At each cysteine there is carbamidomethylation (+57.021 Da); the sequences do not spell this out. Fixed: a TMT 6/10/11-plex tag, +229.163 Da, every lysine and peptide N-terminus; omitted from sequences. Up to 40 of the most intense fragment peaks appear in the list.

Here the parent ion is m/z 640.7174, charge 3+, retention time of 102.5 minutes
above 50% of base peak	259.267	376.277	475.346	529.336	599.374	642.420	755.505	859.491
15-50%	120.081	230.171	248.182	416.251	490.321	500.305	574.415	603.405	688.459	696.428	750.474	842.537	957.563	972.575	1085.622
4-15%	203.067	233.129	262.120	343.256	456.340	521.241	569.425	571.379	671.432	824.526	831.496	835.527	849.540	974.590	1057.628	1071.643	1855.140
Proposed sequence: WLLLSDQFNVVK - almost certain
Molecular formula: C86[13C]8H148N18[15N]2O22
Mass error: +0.9 ppm
Explained intensity: 58%
Bonds covered: 11 of 11
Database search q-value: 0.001
Measured neutral mass: 1919.130 Da
Cleavage: one end was not made by the enzyme
Marked peaks: y1 376.277 | y2 475.346 | y3 574.415 | y4 688.459 | y5 835.527 | b1 416.251 | b2 529.336 | b3 642.420 | b4 755.505 | b5 842.537 | b6 957.563 | b7 1085.622 | y4-NH3 671.432 | b5-H2O 824.526 | a7 1057.628 | internal SD 203.067 | internal FN 262.120 | immonium F 120.081 | intact tag 230.171

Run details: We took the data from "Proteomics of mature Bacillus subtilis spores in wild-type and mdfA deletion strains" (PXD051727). Derived from Bacillus subtilis PY79. Sample details: strain: PY79; material: mature spores; extract: high pH reversed-phase peptide fraction; fraction: 8. Digested with trypsin. The mass spectrometer was Orbitrap Fusion.